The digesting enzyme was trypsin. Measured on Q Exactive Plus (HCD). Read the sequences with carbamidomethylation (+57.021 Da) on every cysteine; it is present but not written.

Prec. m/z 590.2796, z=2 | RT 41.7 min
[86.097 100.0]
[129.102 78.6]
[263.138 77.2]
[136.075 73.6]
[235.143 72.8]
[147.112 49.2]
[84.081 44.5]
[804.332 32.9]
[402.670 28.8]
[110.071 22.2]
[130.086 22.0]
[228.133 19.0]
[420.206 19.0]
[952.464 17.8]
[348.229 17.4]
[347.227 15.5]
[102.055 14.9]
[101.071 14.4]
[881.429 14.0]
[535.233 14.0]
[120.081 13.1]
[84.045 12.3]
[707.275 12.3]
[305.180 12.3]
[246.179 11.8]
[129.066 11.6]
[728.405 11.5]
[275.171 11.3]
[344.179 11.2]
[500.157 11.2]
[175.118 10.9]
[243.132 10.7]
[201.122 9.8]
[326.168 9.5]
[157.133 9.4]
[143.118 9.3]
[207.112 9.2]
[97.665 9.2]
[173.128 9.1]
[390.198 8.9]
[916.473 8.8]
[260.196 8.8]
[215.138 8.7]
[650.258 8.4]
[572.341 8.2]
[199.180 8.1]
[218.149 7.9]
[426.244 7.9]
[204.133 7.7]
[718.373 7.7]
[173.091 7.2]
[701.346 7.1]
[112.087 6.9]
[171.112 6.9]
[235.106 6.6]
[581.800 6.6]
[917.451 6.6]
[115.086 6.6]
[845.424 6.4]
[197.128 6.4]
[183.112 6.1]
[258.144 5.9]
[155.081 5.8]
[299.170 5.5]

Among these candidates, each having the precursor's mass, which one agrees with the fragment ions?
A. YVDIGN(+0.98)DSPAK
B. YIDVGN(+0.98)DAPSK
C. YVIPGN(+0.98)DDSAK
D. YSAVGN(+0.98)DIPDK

Answer C: YVIPGN(+0.98)DDSAK. The counts of b and y ions that match are 3 for A, 1 for B, 10 for C and 1 for D.

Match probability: 0.99
Matched peaks: immonium L/I at 86.097; y1-H2O at 129.102; b2 at 263.138; immonium Y at 136.075; a2 at 235.143; y1 at 147.112; immonium K-NH3 at 84.081; y8 at 804.332; y8(2+) at 402.670; y1-NH3 at 130.086; y4 at 420.206; a3 at 348.229; y5 at 535.233; y7 at 707.275; y3 at 305.180; int PGN(+0.98)DD at 500.157; y2-NH3 at 201.122; y6 at 650.258; y2 at 218.149; int PG at 155.081